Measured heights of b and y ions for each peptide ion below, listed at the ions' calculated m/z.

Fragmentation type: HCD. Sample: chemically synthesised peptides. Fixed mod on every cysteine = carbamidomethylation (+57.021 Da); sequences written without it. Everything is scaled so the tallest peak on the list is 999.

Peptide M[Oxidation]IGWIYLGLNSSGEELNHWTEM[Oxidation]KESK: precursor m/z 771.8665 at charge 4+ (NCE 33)
147.113/346 [y1]
234.145/431 [y2]
261.127/668 [b2]
318.148/629 [b3]
363.187/323 [y3]
491.282/200 [y4]
504.228/893 [b4]
607.609/74 [y15+++]
617.312/955 [b5]
638.318/206 [y5]
709.840/104 [y11++]
767.360/216 [y6]
774.362/330 [y12++]
780.375/999 [b6]
867.394/804 [y14++]
868.408/595 [y7]
893.459/238 [b7]
910.910/616 [y15++]
950.480/662 [b8]
954.426/710 [y16++]
1011.447/989 [y17++]
1054.487/338 [y8]
1191.546/174 [y9]

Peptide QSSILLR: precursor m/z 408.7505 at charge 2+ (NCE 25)
175.119/181 [y1]
216.098/60 [b2]
257.689/43 [y4++]
288.203/383 [y2]
301.205/21 [y5++]
303.130/5 [b3]
344.721/4 [y6++]
401.287/999 [y3]
514.371/159 [y4]
601.403/428 [y5]
688.435/167 [y6]

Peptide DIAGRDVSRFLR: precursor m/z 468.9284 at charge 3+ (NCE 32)
175.119/211 [y1]
229.118/137 [b2]
288.203/31 [y2]
296.190/11 [y4++]
300.155/11 [b3]
339.706/27 [y5++]
389.240/999 [y6++]
435.271/104 [y3]
446.754/55 [y7++]
485.757/94 [b9++]
513.278/92 [b5]
553.315/38 [y9++]
588.833/144 [y10++]
615.833/60 [b11++]
628.305/432 [b6]